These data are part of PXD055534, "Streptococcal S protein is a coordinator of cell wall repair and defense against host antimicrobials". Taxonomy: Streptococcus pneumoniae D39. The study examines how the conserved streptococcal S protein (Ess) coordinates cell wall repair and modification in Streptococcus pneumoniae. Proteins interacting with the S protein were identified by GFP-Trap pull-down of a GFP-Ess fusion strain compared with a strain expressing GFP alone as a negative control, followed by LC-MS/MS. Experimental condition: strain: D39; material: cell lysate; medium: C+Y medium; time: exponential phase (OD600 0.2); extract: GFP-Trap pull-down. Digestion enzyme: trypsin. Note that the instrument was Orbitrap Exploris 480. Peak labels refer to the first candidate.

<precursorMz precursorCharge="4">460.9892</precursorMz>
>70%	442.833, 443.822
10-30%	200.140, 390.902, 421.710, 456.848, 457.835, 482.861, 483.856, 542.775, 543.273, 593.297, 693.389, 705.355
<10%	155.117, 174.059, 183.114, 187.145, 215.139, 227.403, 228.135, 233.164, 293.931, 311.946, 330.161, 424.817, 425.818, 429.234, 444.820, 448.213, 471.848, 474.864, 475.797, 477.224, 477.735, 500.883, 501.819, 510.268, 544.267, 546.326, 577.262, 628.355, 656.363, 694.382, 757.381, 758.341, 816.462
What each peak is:
448.213	y4+
577.262	y5+
705.355	y6+
421.710	y7++
542.775	y9++
593.297	y10++
174.059	b1+
330.161	b2+
429.234	b3+
543.273	b4+
656.363	b5+
477.224	y8-H2O++
Likeliest peptide: [Acetyl]-MRVNITLEHKESGER 0.99
Modified residues: acetylation on the N-terminus | Chemical formula: C76H129N25O26S | Calculated monoisotopic mass: 1839.9261 Da | Mass error: +0.8 ppm | Intensity explained: 21% | Backbone bonds with an ion: 10 of 14 | Protein: Large ribosomal subunit protein bL33 (rpmG, Q04I36) | Position in protein: 1-15 | Neutral mass: 1839.928 Da